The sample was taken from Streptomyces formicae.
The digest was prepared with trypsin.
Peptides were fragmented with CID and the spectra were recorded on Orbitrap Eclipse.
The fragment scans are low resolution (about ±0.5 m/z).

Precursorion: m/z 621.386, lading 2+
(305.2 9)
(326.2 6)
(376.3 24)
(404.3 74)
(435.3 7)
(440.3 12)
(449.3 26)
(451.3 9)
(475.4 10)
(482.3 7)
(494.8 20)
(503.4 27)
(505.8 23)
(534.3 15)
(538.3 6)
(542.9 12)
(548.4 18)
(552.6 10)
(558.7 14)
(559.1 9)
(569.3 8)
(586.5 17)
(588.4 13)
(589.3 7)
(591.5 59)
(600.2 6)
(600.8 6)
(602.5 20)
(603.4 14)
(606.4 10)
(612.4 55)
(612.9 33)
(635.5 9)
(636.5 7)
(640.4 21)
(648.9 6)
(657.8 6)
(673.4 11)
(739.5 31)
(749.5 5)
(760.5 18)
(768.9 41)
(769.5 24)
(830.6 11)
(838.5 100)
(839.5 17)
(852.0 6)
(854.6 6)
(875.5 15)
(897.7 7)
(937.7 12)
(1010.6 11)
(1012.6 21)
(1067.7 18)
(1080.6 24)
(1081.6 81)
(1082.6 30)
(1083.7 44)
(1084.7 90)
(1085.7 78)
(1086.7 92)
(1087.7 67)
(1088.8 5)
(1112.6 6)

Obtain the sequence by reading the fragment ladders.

A precursor at m/z 621.386 with charge 2+ means a neutral mass of 1240.757 Da.

y ladder, starting at 19.018 for water plus a proton, read from the C-terminus:
y 482.3: +463.3 = an unread stretch
y 569.3: +87.0 = S
y 640.4: +71.1 = A
y 739.5: +99.1 = V
y 838.5: +99.0 = V
From the last y ion up to MH+: 403.3 = V with the terminal +304.21

b series, read from the N-terminus, beginning at a proton (1.007):
b1 404.3: +403.3 = V with the terminal +304.21
b2 503.4: +99.1 = V
b3 602.5: +99.1 = V
b4 673.4: +70.9 = A
b5 760.5: +87.1 = S
b6 897.7: +137.2 = H
b7 1010.6: +112.9 = L/I
b8 1067.7: +57.1 = G
From the last b ion to the whole peptide (MH+, less water): 156.1 = R

The matched sequence, (+304.21)-VVVASHLGR, has a theoretical mass of 1240.758 Da. Note that the steps do not separate L from I.

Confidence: 0.99
Fragment matches: 838.5 y8 | 404.3 b1 | 612.4 parent-18^2 | 739.5 y7 | 503.4 b2 | 449.3 b6^2 | 376.3 a1 | 505.8 b7^2 | 640.4 y6 | 602.5 b3 | 1067.7 b8 | 760.5 b5 | 839.5 y8 iso1 | 534.3 b8^2 | 1010.6 b7 | 673.4 b4 | 475.4 a2 | 569.3 y5 | 897.7 b6 | 482.3 y4